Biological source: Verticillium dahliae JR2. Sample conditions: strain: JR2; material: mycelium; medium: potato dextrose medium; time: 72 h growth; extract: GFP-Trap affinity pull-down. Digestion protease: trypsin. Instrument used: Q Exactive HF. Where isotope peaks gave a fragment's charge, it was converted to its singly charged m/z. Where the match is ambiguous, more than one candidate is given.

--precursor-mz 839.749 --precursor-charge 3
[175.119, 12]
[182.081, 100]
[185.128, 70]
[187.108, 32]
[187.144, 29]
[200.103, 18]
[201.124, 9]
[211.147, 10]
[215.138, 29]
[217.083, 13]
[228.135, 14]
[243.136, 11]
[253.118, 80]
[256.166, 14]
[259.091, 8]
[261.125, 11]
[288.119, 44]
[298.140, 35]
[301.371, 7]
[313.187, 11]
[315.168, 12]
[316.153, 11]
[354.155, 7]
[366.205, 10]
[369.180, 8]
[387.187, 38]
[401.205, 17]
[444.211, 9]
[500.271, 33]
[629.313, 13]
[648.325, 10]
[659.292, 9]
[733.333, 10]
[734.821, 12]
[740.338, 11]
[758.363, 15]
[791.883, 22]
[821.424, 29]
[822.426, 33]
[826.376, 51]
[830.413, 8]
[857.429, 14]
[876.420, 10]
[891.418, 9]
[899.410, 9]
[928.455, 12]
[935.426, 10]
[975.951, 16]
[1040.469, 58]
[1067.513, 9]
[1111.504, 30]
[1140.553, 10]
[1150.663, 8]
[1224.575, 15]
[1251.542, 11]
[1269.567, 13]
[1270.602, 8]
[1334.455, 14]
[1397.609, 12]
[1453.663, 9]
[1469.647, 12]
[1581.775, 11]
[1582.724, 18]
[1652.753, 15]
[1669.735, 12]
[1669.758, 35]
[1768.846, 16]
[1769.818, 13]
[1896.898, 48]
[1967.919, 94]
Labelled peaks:
y(1) +Y	182.081
y(2) +A	253.118
y(3) +L	366.205
b(2) +VS	187.108
b(3) +E	316.153
b(4) +A	387.187
b(5) +L	500.271
b(6) +E	629.313
b(7) +E	758.363
b(8) +V	857.429
b(9) +A	928.455
b(14)	1453.663
b(15) +E	1582.724
b(16) +S	1669.758
b(17) +V	1768.846
b(18) +Q	1896.898
b(19) +A	1967.919
b(3)-H2O	298.140
b(4)-H2O	369.180
b(7)-H2O	740.338
b(11)-H2O	1140.553
b(16)-H2O++	826.376
b(19)-NH3++	975.951
b(21)-H2O++	1067.513
internal-AL	185.128
internal-QA	200.103
internal-LE-CO	215.138
internal-SE	217.083
internal-VQ	228.135
internal-LE	243.136
internal-AIA	256.166
internal-EE	259.091
internal-SEA	288.119
internal-QAI	313.187
internal-SVQ	315.168
internal-SEAL	401.205
internal-ESVQ	444.211
Candidate: VSEALEEVATEHGTESVQAIALAY (prob. 99%)
Intensity explained: 67% | Backbone bonds with an ion: 17 of 23 | Protein: Aldo-keto reductase ausK (BJF96_g7746, A0A2J8ES32) | Precursor neutral mass: 2516.225 Da | Order taken from the database: V1-S2, T10-T14, I20-A21